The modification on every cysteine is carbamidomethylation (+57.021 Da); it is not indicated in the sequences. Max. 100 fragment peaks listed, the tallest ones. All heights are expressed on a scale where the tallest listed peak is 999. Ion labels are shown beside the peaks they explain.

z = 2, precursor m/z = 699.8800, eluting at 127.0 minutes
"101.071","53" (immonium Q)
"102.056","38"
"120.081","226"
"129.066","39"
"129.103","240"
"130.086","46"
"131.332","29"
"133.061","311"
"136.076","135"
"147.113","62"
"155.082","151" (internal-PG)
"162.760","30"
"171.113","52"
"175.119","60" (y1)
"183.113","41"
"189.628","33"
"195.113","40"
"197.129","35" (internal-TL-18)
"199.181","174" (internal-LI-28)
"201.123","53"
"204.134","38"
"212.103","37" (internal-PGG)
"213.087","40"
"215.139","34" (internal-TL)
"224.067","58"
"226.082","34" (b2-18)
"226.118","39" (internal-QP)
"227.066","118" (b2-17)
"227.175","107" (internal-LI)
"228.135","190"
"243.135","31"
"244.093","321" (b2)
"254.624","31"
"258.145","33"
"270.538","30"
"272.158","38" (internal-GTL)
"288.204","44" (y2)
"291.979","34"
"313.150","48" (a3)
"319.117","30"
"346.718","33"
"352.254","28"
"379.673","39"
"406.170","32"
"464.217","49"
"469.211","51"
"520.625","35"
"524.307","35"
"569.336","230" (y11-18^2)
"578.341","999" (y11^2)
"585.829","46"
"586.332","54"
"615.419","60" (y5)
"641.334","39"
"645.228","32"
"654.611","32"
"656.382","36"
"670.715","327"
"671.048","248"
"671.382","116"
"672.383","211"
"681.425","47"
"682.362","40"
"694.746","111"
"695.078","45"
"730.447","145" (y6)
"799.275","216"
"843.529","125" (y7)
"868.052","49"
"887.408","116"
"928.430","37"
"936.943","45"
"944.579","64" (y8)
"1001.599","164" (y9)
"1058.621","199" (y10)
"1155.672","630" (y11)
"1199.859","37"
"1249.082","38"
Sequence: DQPGGTLDLTLIR [99%]
Modifications: none
Formula: C60H103N17O21
Theoretical neutral mass: 1397.7514 Da
Bond coverage: 9 of 12
Protein match: Transcription intermediary factor 1-beta (TRIM28, Q13263)

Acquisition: Species sampled: Homo sapiens. The sample: strain: K562; material: cytoplasmic fraction; extract: total protein; method: nanoLC-MS/MS Q Exactive Plus, data-dependent. Fragmentation mode: HCD.